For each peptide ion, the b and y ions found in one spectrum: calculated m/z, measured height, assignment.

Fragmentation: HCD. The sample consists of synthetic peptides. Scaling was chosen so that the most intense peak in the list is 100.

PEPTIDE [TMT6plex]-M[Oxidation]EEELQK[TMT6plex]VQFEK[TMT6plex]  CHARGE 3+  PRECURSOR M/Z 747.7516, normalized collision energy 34
Mz=376.276, relInt=100, ann=y1 | Mz=377.206, relInt=12, ann=b1 | Mz=505.318, relInt=49, ann=y2 | Mz=506.248, relInt=12, ann=b2 | Mz=618.889, relInt=40, ann=y6²⁺ | Mz=635.291, relInt=8, ann=b3 | Mz=652.387, relInt=67, ann=y3 | Mz=681.871, relInt=46, ann=b7²⁺ | Mz=682.919, relInt=31, ann=y7²⁺ | Mz=731.405, relInt=35, ann=b8²⁺ |
Mz=739.461, relInt=55, ann=y8²⁺ | Mz=764.333, relInt=6, ann=b4 | Mz=780.445, relInt=76, ann=y4 | Mz=795.434, relInt=15, ann=b9²⁺ | Mz=803.982, relInt=25, ann=y9²⁺ | Mz=868.503, relInt=28, ann=y10²⁺ | Mz=877.417, relInt=4, ann=b5 | Mz=879.514, relInt=34, ann=y5 | Mz=933.025, relInt=33, ann=y11²⁺ | Mz=1005.476, relInt=4, ann=b6

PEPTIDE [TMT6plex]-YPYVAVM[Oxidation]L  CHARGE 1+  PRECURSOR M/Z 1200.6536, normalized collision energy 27
Mz=279.137, relInt=9, ann=y2 | Mz=378.206, relInt=5, ann=y3 | Mz=393.234, relInt=100, ann=b1 | Mz=449.243, relInt=6, ann=y4 | Mz=490.286, relInt=5, ann=b2 | Mz=548.311, relInt=5, ann=y5 | Mz=653.350, relInt=22, ann=b3 | Mz=752.418, relInt=57, ann=b4 | Mz=808.427, relInt=31, ann=y7 | Mz=823.455, relInt=53, ann=b5 |
Mz=922.524, relInt=43, ann=b6 | Mz=1069.559, relInt=6, ann=b7

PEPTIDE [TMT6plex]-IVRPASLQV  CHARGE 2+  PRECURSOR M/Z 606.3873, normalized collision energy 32
Mz=118.086, relInt=2, ann=y1 | Mz=246.145, relInt=12, ann=y2 | Mz=343.254, relInt=15, ann=b1 | Mz=359.229, relInt=2, ann=y3 | Mz=383.760, relInt=3, ann=b5²⁺ | Mz=427.276, relInt=9, ann=b6²⁺ | Mz=442.323, relInt=5, ann=b2 | Mz=483.819, relInt=17, ann=b7²⁺ | Mz=547.848, relInt=100, ann=b8²⁺ | Mz=614.351, relInt=8, ann=y6 |
Mz=770.452, relInt=4, ann=y7 | Mz=853.546, relInt=2, ann=b6 | Mz=869.520, relInt=12, ann=y8 | Mz=966.630, relInt=7, ann=b7 | Mz=1094.688, relInt=2, ann=b8

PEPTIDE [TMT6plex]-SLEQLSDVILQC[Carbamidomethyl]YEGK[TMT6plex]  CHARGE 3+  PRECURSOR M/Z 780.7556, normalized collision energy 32
Mz=376.276, relInt=30, ann=y1 | Mz=430.286, relInt=3, ann=b2 | Mz=433.297, relInt=86, ann=y2 | Mz=443.221, relInt=6, ann=y5²⁺ | Mz=507.250, relInt=5, ann=y6²⁺ | Mz=559.329, relInt=17, ann=b3 | Mz=562.340, relInt=74, ann=y3 | Mz=563.792, relInt=7, ann=y7²⁺ | Mz=687.387, relInt=43, ann=b4 | Mz=725.403, relInt=78, ann=y4 |
Mz=800.472, relInt=23, ann=b5 | Mz=885.434, relInt=84, ann=y5 | Mz=1002.531, relInt=100, ann=b7 | Mz=1013.492, relInt=63, ann=y6 | Mz=1101.599, relInt=98, ann=b8 | Mz=1126.576, relInt=35, ann=y7 | Mz=1214.683, relInt=62, ann=b9 | Mz=1239.661, relInt=12, ann=y8 | Mz=1327.767, relInt=22, ann=b10 | Mz=1455.826, relInt=7, ann=b11

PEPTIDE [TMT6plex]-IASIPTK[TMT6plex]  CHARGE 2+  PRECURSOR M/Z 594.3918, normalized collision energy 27
Mz=343.254, relInt=39, ann=b1 | Mz=376.276, relInt=11, ann=y1 | Mz=414.291, relInt=21, ann=b2 | Mz=477.323, relInt=2, ann=y2 | Mz=501.323, relInt=26, ann=b3 | Mz=574.376, relInt=100, ann=y3 | Mz=614.407, relInt=58, ann=b4 | Mz=687.460, relInt=7, ann=y4 | Mz=774.492, relInt=12, ann=y5 | Mz=812.508, relInt=2, ann=b6 |
Mz=845.529, relInt=21, ann=y6

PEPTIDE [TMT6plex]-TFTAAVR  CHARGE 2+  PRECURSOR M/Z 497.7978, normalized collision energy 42
Mz=175.119, relInt=100, ann=y1 | Mz=274.187, relInt=47, ann=y2 | Mz=331.218, relInt=12, ann=b1 | Mz=416.262, relInt=4, ann=y4 | Mz=478.286, relInt=5, ann=b2 | Mz=517.309, relInt=6, ann=y5 | Mz=579.334, relInt=14, ann=b3 | Mz=650.371, relInt=26, ann=b4 | Mz=664.378, relInt=6, ann=y6 | Mz=721.408, relInt=21, ann=b5

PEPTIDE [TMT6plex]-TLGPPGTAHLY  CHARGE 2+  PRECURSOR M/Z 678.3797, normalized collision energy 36
Mz=182.081, relInt=8, ann=y1 | Mz=295.165, relInt=5, ann=y2 | Mz=331.218, relInt=9, ann=b1 | Mz=432.224, relInt=8, ann=y3 | Mz=444.302, relInt=13, ann=b2 | Mz=501.323, relInt=33, ann=b3 | Mz=503.261, relInt=1, ann=y4 | Mz=531.301, relInt=15, ann=b9²⁺ | Mz=587.843, relInt=4, ann=b10²⁺ | Mz=598.376, relInt=7, ann=b4 |
Mz=752.450, relInt=12, ann=b6 | Mz=758.383, relInt=2, ann=y7 | Mz=853.498, relInt=42, ann=b7 | Mz=855.436, relInt=3, ann=y8 | Mz=912.457, relInt=2, ann=y9 | Mz=924.535, relInt=100, ann=b8 | Mz=1025.542, relInt=2, ann=y10

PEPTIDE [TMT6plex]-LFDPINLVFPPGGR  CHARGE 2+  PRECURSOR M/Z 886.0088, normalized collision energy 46
Mz=175.119, relInt=20, ann=y1 | Mz=232.140, relInt=4, ann=y2 | Mz=289.162, relInt=3, ann=y3 | Mz=343.254, relInt=56, ann=b1 | Mz=386.215, relInt=15, ann=y4 | Mz=483.267, relInt=55, ann=y5 | Mz=490.323, relInt=26, ann=b2 | Mz=605.350, relInt=100, ann=b3 | Mz=630.336, relInt=16, ann=y6 | Mz=702.402, relInt=17, ann=b4 |
Mz=729.404, relInt=6, ann=y7 | Mz=815.486, relInt=11, ann=b5 | Mz=842.488, relInt=5, ann=y8 | Mz=929.529, relInt=22, ann=b6 | Mz=956.531, relInt=4, ann=y9 | Mz=1042.613, relInt=5, ann=b7 | Mz=1069.615, relInt=2, ann=y10 | Mz=1166.668, relInt=31, ann=y11

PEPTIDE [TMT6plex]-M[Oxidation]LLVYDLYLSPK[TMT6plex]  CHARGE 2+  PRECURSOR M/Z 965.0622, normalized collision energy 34
Mz=376.276, relInt=51, ann=y1 | Mz=377.206, relInt=15, ann=b1 | Mz=473.328, relInt=100, ann=y2 | Mz=490.290, relInt=11, ann=b2 | Mz=560.361, relInt=26, ann=y3 | Mz=603.374, relInt=16, ann=b3 | Mz=673.445, relInt=14, ann=y4 | Mz=702.442, relInt=14, ann=b4 | Mz=836.508, relInt=9, ann=y5 | Mz=949.592, relInt=14, ann=y6 |
Mz=980.532, relInt=8, ann=b6 | Mz=1093.616, relInt=4, ann=b7 | Mz=1227.682, relInt=9, ann=y8 | Mz=1256.680, relInt=3, ann=b8 | Mz=1326.751, relInt=4, ann=y9 | Mz=1456.796, relInt=2, ann=b10

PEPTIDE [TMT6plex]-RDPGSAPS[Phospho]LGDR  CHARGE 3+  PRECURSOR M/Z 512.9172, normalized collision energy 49
Mz=175.119, relInt=100, ann=y1 | Mz=193.639, relInt=29, ann=b1²⁺ | Mz=251.153, relInt=40, ann=b2²⁺ | Mz=290.146, relInt=4, ann=y2 | Mz=299.679, relInt=3, ann=b3²⁺ | Mz=328.190, relInt=7, ann=b4²⁺ | Mz=347.167, relInt=14, ann=y3 | Mz=371.706, relInt=14, ann=b5²⁺ | Mz=386.271, relInt=7, ann=b1 | Mz=407.224, relInt=12, ann=b6²⁺ |
Mz=455.751, relInt=3, ann=b7²⁺ | Mz=460.251, relInt=8, ann=y4 | Mz=501.298, relInt=13, ann=b2 | Mz=655.372, relInt=3, ann=b4 | Mz=742.405, relInt=6, ann=b5 | Mz=813.442, relInt=4, ann=b6

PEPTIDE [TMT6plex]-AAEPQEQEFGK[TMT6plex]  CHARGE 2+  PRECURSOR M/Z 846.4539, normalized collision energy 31
Mz=301.207, relInt=22, ann=b1 | Mz=372.244, relInt=20, ann=b2 | Mz=376.276, relInt=14, ann=y1 | Mz=433.297, relInt=15, ann=y2 | Mz=501.287, relInt=100, ann=b3 | Mz=580.366, relInt=18, ann=y3 | Mz=596.314, relInt=15, ann=y8²⁺ | Mz=598.340, relInt=3, ann=b4 | Mz=709.408, relInt=11, ann=y4 | Mz=726.398, relInt=8, ann=b5 |
Mz=855.441, relInt=12, ann=b6 | Mz=966.509, relInt=10, ann=y6 | Mz=983.500, relInt=6, ann=b7 | Mz=1094.568, relInt=3, ann=y7 | Mz=1112.542, relInt=12, ann=b8 | Mz=1191.621, relInt=89, ann=y8 | Mz=1259.611, relInt=8, ann=b9 | Mz=1316.632, relInt=4, ann=b10 | Mz=1320.663, relInt=11, ann=y9 | Mz=1391.700, relInt=14, ann=y10